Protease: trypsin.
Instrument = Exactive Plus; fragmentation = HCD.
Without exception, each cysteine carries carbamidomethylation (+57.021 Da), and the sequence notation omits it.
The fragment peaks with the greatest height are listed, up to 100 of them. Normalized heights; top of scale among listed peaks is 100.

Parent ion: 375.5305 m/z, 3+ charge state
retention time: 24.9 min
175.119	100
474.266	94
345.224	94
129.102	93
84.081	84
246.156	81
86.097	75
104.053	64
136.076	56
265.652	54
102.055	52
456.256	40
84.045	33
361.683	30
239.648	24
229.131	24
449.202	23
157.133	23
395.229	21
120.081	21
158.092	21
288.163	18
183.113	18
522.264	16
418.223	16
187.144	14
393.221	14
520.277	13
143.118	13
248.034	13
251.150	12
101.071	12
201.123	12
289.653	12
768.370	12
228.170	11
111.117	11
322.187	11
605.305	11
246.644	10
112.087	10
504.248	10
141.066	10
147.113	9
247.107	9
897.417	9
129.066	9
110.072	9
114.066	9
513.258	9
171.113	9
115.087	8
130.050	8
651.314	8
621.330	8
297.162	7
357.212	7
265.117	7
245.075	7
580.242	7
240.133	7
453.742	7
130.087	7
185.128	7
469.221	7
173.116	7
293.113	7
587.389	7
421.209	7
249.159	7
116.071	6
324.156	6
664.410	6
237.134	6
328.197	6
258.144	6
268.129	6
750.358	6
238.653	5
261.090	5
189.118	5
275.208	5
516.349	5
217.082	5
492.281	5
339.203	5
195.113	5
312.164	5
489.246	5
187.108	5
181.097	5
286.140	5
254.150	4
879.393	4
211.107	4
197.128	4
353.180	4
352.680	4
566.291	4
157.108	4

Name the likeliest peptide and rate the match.
  VKEYMEVAR - 99%

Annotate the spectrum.
ion	m/z
y1	175.12
y2	246.16
y3	345.22
y3^2	173.12
y4	474.27
y5	605.31
y6	768.37
y7	897.42
y8^2	513.26
b2	228.17
b3	357.21
b4	520.28
b5	651.31
y1-H2O	157.11
y1-NH3	158.09
y2-NH3	229.13
y3-NH3	328.20
y4-H2O	456.26
y6-H2O	750.36
y7-H2O	879.39
y8-H2O^2	504.25
b3-H2O	339.20
a4	492.28
internal VA-CO	143.12
internal VA	171.11
internal KE-H2O	240.13
internal KE	258.14
internal ME	261.09
internal EY-CO	265.12
internal EY	293.11
internal KEY	421.21
Imm-E-H2O	84.05
Imm-K-NH3	84.08
Imm-E	102.06
Imm-M	104.05
Imm-R-NH3	112.09
Imm-Y	136.08

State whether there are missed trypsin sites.
1 (after K2).

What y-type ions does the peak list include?
y1, y2, y3, y4, y5, y6, y7 and y8.